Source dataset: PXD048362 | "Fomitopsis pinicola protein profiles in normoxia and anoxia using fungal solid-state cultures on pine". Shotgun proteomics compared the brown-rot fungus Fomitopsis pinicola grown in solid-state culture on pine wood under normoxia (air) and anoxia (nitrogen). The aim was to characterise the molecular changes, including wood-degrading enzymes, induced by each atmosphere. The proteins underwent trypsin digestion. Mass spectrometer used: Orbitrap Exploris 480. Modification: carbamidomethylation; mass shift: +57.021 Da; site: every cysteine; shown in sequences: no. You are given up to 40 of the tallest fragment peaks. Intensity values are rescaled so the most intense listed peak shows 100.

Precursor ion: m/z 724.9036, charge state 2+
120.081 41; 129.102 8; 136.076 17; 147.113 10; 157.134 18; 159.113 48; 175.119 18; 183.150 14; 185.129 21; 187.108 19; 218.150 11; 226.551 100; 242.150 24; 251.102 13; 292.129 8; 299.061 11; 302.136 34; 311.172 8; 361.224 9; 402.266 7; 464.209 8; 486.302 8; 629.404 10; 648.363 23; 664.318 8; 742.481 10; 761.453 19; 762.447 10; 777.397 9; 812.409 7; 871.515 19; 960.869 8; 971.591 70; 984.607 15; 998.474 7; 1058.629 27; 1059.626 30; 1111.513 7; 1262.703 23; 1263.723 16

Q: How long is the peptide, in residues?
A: Number of residues: 13.

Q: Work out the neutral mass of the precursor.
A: 1447.793 Da, calculated as (m/z − 1.00728) × 2.

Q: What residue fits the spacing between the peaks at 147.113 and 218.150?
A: The observed gap, 71.037, agrees with the residue mass of alanine (A), 71.037.

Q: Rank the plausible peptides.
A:
1. SVDYLELQVAIAK, probability 99%

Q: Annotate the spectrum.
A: 159.113 = a2 | 302.136 = b3 | 1262.703 = y11 | 871.515 = y8 | 187.108 = b2 | 136.076 = immonium Y | 984.607 = y9 | 218.150 = y2 | 742.481 = y7 | 629.404 = y6 | 147.113 = y1 | 129.102 = y1-H2O | 402.266 = y4

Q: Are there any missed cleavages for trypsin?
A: None.

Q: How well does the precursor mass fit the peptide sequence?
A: The calculated m/z is 724.9034, so the error is +0.3 ppm.